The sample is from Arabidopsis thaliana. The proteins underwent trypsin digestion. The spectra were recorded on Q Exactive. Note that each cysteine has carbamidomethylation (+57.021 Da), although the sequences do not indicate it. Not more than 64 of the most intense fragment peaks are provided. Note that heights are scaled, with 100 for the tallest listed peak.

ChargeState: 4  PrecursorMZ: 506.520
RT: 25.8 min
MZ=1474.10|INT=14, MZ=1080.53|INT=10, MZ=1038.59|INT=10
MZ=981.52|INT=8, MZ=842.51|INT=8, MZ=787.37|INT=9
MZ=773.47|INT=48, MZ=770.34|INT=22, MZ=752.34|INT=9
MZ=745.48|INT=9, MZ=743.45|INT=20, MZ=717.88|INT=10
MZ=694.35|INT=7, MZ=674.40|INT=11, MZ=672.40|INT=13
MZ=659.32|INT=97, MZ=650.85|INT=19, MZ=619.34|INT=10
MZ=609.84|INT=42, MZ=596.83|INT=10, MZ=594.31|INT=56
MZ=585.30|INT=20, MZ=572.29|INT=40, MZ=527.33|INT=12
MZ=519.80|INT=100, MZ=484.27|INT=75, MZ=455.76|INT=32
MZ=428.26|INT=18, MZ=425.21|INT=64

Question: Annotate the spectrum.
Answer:
- 519.80: b10^2+
- 659.32: y5
- 484.27: b9^2+
- 425.21: y3
- 773.47: b7
- 609.84: b12-H2O^2+
- 572.29: y4
- 455.76: b8^2+
- 770.34: y6-NH3
- 428.26: b4
- 527.33: b5
- 674.40: b6
- 1038.59: b10
- 717.88: b14-NH3^2+
- 787.37: y6

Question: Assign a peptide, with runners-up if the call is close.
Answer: RGTIVFVHGAPTQSFSYR
Estimated confidence: almost certain

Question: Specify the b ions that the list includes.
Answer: b4, b5, b6, b7, b8, b9 and b10.

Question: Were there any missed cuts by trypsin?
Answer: After R1; 1 in total.

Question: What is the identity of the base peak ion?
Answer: m/z 519.80 is identified as b10^2+, representing the first 10 residues (RGTIVFVHGA), charge 2+.